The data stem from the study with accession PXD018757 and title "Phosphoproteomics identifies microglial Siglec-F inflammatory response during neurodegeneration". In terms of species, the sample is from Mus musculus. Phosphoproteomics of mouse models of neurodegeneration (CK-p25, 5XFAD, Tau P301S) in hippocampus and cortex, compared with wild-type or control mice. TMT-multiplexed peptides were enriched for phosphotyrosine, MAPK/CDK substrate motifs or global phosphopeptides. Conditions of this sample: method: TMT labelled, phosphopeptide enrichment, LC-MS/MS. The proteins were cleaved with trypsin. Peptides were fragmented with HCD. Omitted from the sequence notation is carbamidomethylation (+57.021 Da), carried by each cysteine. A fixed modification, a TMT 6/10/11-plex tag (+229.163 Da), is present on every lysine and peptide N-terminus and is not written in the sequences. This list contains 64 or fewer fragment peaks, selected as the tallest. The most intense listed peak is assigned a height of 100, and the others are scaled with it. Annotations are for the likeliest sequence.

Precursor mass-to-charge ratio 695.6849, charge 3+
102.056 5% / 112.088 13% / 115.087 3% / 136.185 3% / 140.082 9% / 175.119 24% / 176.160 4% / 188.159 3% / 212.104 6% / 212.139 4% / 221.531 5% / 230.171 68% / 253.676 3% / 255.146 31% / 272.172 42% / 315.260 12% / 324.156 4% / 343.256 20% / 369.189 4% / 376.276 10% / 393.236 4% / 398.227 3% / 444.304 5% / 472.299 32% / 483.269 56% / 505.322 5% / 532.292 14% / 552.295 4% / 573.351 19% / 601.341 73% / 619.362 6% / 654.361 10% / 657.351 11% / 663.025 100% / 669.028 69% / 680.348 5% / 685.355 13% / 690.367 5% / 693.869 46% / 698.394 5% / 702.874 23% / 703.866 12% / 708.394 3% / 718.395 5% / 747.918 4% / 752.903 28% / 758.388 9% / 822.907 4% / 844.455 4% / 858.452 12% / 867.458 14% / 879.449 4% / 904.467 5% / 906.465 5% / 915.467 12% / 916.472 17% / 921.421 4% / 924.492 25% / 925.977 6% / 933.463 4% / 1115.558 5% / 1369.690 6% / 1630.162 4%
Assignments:
mz,ion
102.056,Imm-E
112.088,Imm-R-NH3
175.119,y1
212.104,int. PN
230.171,whole tag
255.146,y2-NH3
272.172,y2
315.260,a1
324.156,int. EPP
343.256,b1
369.189,y3-NH3
444.304,a2
472.299,b2
483.269,y4
532.292,y9-H3PO4++
552.295,y5-H3PO4
573.351,a3
601.341,b3
654.361,b9++
663.025,prec-H3PO4+++
680.348,y6-H3PO4
693.869,y12-H3PO4++
698.394,b4
718.395,b10++
752.903,b11-H3PO4++
758.388,y13-H3PO4++
822.907,y14-H3PO4++
858.452,b13-H3PO4++
924.492,b6
Call: LEEPPELNRQS(+79.97)PNPR, secure, 99%
Modifications: phosphorylation on S11; Calculated mass: 2084.0255 Da; Precursor mass error: +3.5 ppm; Share of listed intensity explained: 70%; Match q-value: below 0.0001; Protein match: Interferon regulatory factor 2-binding protein 2 (Irf2bp2, E9Q1P8)